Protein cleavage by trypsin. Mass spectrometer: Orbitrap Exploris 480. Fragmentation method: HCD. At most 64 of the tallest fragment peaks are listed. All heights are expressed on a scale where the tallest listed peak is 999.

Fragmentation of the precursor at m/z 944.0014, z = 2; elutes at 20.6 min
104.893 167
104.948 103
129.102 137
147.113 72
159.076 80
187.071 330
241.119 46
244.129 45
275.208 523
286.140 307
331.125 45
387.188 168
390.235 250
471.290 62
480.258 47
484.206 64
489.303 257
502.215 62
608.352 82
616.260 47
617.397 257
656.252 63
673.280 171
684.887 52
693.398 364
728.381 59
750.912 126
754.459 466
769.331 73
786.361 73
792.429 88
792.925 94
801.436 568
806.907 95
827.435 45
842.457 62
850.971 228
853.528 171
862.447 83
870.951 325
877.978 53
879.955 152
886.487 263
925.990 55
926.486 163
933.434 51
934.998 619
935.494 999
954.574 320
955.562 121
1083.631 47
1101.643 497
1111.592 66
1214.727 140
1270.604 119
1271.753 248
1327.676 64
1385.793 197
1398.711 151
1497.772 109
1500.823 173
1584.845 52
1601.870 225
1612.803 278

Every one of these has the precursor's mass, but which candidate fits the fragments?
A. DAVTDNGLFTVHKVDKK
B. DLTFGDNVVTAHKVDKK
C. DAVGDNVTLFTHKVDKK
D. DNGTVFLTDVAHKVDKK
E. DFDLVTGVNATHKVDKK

A
The b and y ions that match come to 33 for A, 13 for B, 18 for C, 13 for D and 13 for E.

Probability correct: 99%
Assignments:
y(1)-H2O 129.102
y(1) 147.113
a(2) 159.076
b(2) 187.071
internal DK 244.129
y(2) 275.208
b(3) 286.140
internal TDN 331.125
b(4) 387.188
y(3) 390.235
y(4)-H2O 471.290
internal HKVD 480.258
b(5)-H2O 484.206
y(4) 489.303
b(5) 502.215
b(6) 616.260
y(5) 617.397
b(7)-NH3 656.252
b(7) 673.280
y(12)-NH3++ 684.887
y(12)++ 693.398
y(13)++ 750.912
y(6) 754.459
b(8)-NH3 769.331
b(8) 786.361
y(14)-H2O++ 792.429
y(14)-NH3++ 792.925
y(14)++ 801.436
b(15)++ 806.907
y(15)-NH3++ 842.457
y(15)++ 850.971
y(7) 853.528
b(16)-NH3++ 862.447
b(16)++ 870.951
y(16)-NH3++ 877.978
y(16)++ 886.487
b(9) 933.434
prec-H2O++ 934.998
prec-NH3++ 935.494
y(8) 954.574
y(9)-H2O 1083.631
y(9) 1101.643
y(10) 1214.727
b(12) 1270.604
y(11) 1271.753
y(12) 1385.793
b(13) 1398.711
b(14) 1497.772
y(13) 1500.823
y(14)-NH3 1584.845
y(14) 1601.870
b(15) 1612.803